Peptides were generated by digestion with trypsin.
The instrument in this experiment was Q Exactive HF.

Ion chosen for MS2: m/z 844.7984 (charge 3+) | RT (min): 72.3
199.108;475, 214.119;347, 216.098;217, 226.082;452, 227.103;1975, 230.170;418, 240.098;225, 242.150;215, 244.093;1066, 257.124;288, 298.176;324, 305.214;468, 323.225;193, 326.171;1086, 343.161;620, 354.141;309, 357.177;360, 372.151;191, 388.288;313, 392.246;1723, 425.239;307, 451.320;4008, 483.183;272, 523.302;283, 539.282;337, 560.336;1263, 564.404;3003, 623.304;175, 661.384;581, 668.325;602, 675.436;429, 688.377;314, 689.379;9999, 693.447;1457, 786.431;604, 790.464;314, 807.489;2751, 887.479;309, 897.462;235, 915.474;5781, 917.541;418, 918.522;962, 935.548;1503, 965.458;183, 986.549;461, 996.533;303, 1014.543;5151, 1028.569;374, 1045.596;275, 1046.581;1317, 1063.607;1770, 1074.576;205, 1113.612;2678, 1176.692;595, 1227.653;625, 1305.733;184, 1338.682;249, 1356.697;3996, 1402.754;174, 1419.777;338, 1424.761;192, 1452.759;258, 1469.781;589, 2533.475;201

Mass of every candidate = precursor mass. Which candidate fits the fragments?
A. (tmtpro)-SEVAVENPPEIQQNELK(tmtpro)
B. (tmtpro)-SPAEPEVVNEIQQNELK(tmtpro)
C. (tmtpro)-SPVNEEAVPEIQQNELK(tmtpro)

B
For the b and y ions, the match counts are 13 for A, 19 for B and 12 for C.

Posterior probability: 99%
Assignments: 451.320 = y1 +K(tmtpro), 564.404 = y2 +L, 693.447 = y3 +E, 807.489 = y4 +N, 935.548 = y5 +Q, 1063.607 = y6 +Q, 1176.692 = y7 +I, 1305.733 = y8 +E, 1419.777 = y9 +N, 392.246 = b1 +(tmtpro)-S, 560.336 = b3 +PA, 689.379 = b4 +E, 786.431 = b5 +P, 915.474 = b6 +E, 1014.543 = b7 +V, 1113.612 = b8 +V, 1227.653 = b9 +N, 1356.697 = b10 +E, 1469.781 = b11 +I, 675.436 = y3-H2O, 790.464 = y4-NH3, 917.541 = y5-H2O, 918.522 = y5-NH3, 1045.596 = y6-H2O, 1046.581 = y6-NH3, 523.302 = y6-H2O 2+, 1402.754 = y9-NH3, 897.462 = b6-H2O, 996.533 = b7-H2O, 1338.682 = b10-H2O, 1452.759 = b11-NH3, 661.384 = a4, 887.479 = a6, 986.549 = a7, 199.108 = int EP-CO, 214.119 = int VN, 216.098 = int NE-CO, 226.082 = int NE-H2O, 227.103 = int EP, 242.150 = int IQ, 244.093 = int NE, 257.124 = int QQ, 326.171 = int PEV, 343.161 = int VNE, 354.141 = int QNE-H2O, 357.177 = int NEI, 372.151 = int QNE, 425.239 = int PEVV, 539.282 = int PEVVN, 623.304 = int PAEPEV, 668.325 = int PEVVNE, 305.214 = tag ion